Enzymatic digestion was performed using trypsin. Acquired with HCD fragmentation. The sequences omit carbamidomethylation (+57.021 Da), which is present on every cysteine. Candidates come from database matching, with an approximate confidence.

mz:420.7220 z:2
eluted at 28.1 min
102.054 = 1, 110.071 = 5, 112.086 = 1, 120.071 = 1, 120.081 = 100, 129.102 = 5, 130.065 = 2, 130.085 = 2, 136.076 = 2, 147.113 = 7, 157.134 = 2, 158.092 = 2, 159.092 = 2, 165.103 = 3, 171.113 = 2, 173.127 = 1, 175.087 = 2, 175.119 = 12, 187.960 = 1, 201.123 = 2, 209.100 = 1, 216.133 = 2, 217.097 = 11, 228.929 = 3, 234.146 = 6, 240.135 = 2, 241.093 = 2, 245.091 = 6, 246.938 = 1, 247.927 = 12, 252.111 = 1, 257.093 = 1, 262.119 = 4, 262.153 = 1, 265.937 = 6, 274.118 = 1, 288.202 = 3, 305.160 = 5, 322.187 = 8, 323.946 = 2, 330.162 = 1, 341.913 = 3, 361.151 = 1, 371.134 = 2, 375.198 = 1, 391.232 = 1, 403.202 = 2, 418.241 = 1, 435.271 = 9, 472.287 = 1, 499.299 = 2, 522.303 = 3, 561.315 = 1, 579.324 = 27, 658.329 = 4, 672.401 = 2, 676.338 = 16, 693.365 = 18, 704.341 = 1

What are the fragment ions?
y1 +R at 175.119 | y2 +F at 322.187 | y3 +I at 435.271 | y4 +S at 522.303 | y5 +G at 579.324 | y6 +N at 693.365 | b2 +FN at 262.119 | y1-NH3 at 158.092 | y2-NH3 at 305.160 | y3-NH3 at 418.241 | y5-H2O at 561.315 | y6-NH3 at 676.338 | b2-NH3 at 245.091 | internal SI-CO at 173.127 | internal SI at 201.123 | Imm-R-NH3 at 112.086 | Imm-F at 120.081

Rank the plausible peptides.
{"FNGSIFR": "very strong"}

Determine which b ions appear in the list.
b2.

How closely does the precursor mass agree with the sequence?
+0.5 ppm, based on a calculated m/z of 420.7218.

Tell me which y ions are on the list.
y1, y2, y3, y4, y5 and y6.